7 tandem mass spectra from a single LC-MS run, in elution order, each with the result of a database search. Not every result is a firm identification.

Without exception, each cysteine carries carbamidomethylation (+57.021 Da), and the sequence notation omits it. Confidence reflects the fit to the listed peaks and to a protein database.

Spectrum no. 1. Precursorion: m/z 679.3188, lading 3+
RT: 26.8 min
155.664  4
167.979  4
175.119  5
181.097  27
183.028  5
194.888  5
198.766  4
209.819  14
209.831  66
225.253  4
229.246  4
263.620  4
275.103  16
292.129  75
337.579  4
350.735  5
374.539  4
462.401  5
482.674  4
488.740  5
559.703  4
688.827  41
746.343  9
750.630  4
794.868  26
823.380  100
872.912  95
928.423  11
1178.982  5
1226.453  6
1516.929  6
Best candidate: YQVGPDSAGANPGPACYRR - 0.90
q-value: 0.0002
Observed mass: 2034.935 Da
Peak assignments:
175.12 → y1
275.10 → b2-17
292.13 → b2
488.74 → y8^2+
688.83 → y13^2+
746.34 → y14^2+
794.87 → y15^2+
823.38 → y16^2+
872.91 → y17^2+
928.42 → b10-18

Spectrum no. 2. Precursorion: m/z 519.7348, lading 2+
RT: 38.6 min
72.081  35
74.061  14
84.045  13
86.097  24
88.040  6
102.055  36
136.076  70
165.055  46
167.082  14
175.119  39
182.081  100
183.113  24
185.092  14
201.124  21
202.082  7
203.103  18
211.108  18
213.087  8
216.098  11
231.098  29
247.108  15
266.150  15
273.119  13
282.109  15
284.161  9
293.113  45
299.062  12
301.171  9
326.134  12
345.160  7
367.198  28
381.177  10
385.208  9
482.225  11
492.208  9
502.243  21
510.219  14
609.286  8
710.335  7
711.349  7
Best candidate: EVDPSVTEY - 0.60
Observed mass: 1037.455 Da
Peak assignments:
72.08 → imm. V
74.06 → imm. T
84.05 → imm. E-18
88.04 → imm. D
102.06 → a1
136.08 → imm. Y
167.08 → internal-PS-18
182.08 → y1
185.09 → internal-PS
201.12 → a2
203.10 → internal-TE-28
211.11 → b2-18
213.09 → internal-DP
231.10 → internal-TE
266.15 → internal-PSV-18
284.16 → internal-PSV
293.11 → y2-18
326.13 → b3-18
385.21 → internal-PSVT
510.22 → b5-18
609.29 → b6-18
710.34 → b7-18

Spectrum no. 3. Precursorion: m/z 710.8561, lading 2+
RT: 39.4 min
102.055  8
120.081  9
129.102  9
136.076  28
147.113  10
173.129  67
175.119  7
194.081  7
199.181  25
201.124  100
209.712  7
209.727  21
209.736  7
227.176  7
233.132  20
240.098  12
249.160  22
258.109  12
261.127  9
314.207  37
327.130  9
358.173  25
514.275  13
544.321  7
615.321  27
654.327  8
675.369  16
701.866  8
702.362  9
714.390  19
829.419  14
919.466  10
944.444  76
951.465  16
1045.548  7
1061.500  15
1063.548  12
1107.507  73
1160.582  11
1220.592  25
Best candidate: M[Oxidation]LDQEILQEASK - 0.90
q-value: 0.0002
Observed mass: 1419.698 Da
Peak assignments:
102.06 → imm. E
129.10 → y1-18
147.11 → y1
233.13 → a2
261.13 → b2
514.28 → y9-18^2+
675.37 → y6
1045.55 → y9
1160.58 → y10

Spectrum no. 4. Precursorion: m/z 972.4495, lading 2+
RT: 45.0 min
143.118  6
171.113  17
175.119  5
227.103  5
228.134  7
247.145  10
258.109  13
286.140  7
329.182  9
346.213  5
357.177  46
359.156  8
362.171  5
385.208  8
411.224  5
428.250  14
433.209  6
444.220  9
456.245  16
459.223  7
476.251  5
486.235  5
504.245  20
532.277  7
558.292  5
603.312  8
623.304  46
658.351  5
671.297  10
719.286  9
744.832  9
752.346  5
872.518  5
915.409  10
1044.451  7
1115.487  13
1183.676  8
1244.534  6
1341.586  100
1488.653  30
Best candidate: VAADVFPEAEYEPESYK - 0.99
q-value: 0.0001
Observed mass: 1942.884 Da
Peak assignments:
143.12 → a2
171.11 → b2
227.10 → internal-PE
247.15 → internal-VF
258.11 → internal-AAD
286.14 → internal-ADV
329.18 → a4
357.18 → b4
362.17 → internal-DVF
428.25 → a5
433.21 → internal-ADVF
456.25 → b5
459.22 → internal-DVFP
603.31 → b6
623.30 → y5
671.30 → y11^2+
719.29 → internal-PEAEYE
744.83 → y12^2+
752.35 → y6
915.41 → y7
1044.45 → y8
1115.49 → y9
1244.53 → y10
1341.59 → y11
1488.65 → y12

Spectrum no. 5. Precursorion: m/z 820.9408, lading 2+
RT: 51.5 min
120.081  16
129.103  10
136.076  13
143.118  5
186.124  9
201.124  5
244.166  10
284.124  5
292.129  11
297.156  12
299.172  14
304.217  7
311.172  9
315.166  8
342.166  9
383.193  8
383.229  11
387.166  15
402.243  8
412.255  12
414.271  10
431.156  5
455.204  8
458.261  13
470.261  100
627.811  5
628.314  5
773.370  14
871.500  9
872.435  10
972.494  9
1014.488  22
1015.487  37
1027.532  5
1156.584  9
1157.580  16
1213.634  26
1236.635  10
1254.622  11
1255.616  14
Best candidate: AGVSISVDDLTIPPEK - 0.90
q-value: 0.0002
Observed mass: 1639.867 Da
Peak assignments:
129.10 → y1-18
297.16 → b4-18
315.17 → b4
470.26 → y4
1027.53 → y9
1213.63 → y11

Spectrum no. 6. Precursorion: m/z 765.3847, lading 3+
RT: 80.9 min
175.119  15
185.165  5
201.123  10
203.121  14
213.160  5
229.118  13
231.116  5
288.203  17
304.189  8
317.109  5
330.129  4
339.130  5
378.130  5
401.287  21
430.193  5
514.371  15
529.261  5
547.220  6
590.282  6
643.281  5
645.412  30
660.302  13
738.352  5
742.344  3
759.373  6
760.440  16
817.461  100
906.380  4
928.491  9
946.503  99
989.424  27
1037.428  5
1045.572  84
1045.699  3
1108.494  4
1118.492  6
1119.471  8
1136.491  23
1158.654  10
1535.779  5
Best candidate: VMSNDLVDDFIVEGDMLILR - 0.99
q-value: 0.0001
Observed mass: 2293.132 Da
Peak assignments:
175.12 → y1
185.17 → internal-LV-28
201.12 → internal-DL-28
203.12 → a2
213.16 → internal-LV
229.12 → internal-DL
231.12 → b2
288.20 → y2
317.11 → internal-SND
330.13 → internal-VDD
378.13 → internal-DDF
401.29 → y3
430.19 → internal-SNDL
514.37 → y4
547.22 → b5
643.28 → b6-17
645.41 → y5
660.30 → b6
742.34 → b7-17
759.37 → b7
760.44 → y6
817.46 → y7
928.49 → y8-18
946.50 → y8
989.42 → b9
1045.57 → y9
1108.49 → a10
1118.49 → b10-18
1119.47 → b10-17
1136.49 → b10
1158.65 → y10
1535.78 → y13

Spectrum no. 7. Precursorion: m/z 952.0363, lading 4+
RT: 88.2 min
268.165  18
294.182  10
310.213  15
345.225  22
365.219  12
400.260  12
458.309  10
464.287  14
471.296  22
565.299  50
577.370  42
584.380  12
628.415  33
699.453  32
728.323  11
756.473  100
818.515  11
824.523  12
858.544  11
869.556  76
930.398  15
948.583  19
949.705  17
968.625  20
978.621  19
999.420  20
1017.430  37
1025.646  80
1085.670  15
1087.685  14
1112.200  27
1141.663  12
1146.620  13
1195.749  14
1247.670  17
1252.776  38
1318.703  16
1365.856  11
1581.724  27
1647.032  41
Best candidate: no reliable match
Observed mass: 3804.116 Da

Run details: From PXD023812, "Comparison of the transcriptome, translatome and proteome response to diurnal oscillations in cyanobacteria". Organism of origin: Synechocystis sp. PCC 6803 substr. GT-I. Bead-beating lysis in 8 M urea/TEAB, DTT/CAA reduction-alkylation, Lys-C then trypsin digestion, C18 Sep-Pak cleanup; nanoLC on 50 cm C18 column, 90 min gradient, Q Exactive HF data-dependent Top 8 acquisition. Conditions of this sample: strain: PCC 6803 substrain GT-I; material: cells; medium: BG-11; setting: turbidostat photobioreactor, artificial day-night light regime, 7% CO2. Enzyme: trypsin. Spectra from Q Exactive HF, fragmentation method HCD.